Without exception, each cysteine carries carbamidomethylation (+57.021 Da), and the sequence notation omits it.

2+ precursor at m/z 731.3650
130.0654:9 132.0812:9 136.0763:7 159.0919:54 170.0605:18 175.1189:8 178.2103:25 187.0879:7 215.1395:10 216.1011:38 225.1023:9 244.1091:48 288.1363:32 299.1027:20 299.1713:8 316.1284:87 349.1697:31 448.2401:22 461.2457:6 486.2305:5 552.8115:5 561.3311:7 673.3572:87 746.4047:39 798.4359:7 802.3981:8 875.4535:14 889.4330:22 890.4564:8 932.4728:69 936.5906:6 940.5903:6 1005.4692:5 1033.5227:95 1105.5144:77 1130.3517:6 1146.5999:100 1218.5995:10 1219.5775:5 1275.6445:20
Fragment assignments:
* 349.1697 = y_3
* 448.2401 = y_4
* 561.3311 = y_5
* 746.4047 = y_7
* 875.4535 = y_8
* 932.4728 = y_9
* 1033.5227 = y_10
* 1146.5999 = y_11
* 1275.6445 = y_12
* 316.1284 = b_2
* 288.1363 = a_2
* 215.1395 = int LT
* 299.1713 = int GQL
* 159.0919 = Imm-W
Call: WELTGEGQLVSDK - 99%
Formula: C64H100N16O23 | Precursor mass error: +0.5 ppm | Explained intensity: 56% | Backbone bonds with an ion: 9 of 12 | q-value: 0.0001 | From protein: phenylalanine--tRNA ligase (LOC113496381, A0A7E5VSX5) | Protein positions: 56-68 | Protein's organism: Trichoplusia ni | Neutral mass: 1460.715 Da | Order taken from the database: G7-Q8, S11-K13

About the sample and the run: The study's record names Spodoptera frugiperda and Trichoplusia ni. Digestion enzyme: trypsin. Multiply charged fragments may be listed at their singly charged m/z, since the data were charge-deconvoluted.